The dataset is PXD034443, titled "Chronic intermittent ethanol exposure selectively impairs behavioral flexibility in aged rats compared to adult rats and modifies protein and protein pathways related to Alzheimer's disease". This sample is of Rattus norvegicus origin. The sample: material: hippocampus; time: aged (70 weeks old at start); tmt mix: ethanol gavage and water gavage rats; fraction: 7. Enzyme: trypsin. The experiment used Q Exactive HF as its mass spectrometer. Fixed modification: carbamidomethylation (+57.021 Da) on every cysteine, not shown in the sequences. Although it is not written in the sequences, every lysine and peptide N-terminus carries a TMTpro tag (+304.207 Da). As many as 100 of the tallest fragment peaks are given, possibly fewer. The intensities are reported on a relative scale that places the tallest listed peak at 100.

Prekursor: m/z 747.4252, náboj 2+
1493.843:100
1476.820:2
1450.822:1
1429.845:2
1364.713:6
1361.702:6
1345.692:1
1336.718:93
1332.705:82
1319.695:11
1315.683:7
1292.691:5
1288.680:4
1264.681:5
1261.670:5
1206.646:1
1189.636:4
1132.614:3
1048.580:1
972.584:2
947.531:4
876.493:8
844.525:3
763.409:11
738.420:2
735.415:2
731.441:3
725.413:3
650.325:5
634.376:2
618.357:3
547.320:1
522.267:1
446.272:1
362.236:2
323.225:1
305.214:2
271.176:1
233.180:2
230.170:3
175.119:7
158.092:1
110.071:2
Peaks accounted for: 175.119: y1 +R; 446.272: y4 +GTL; 547.320: y5 +T; 618.357: y6 +A; 731.441: y7 +I; 844.525: y8 +L; 972.584: y9 +Q; 1132.614: y10 +C; 362.236: b1 +G; 522.267: b2 +C; 650.325: b3 +Q; 763.409: b4 +L; 876.493: b5 +I; 947.531: b6 +A; 1048.580: b7 +T; 1206.646: b9 +GT; 158.092: y1-NH3; 271.176: y2-NH3; 735.415: a4; 738.420: parent-H2O++; 1493.843: parent; 305.214: whole tag
Match: GCQLIATGTLR (confident)
Mods: only the fixed ones
Molecular formula: C57[13C]7H113N17[15N]2O19S
Calculated monoisotopic mass: 1492.8356 Da
Precursor mass error: +0.1 ppm
Bonds covered: 9 of 10
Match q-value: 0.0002
From protein: Serine/threonine-protein kinase MRCK beta (Cdc42bpb, Q7TT49)
Precursor neutral mass: 1492.836 Da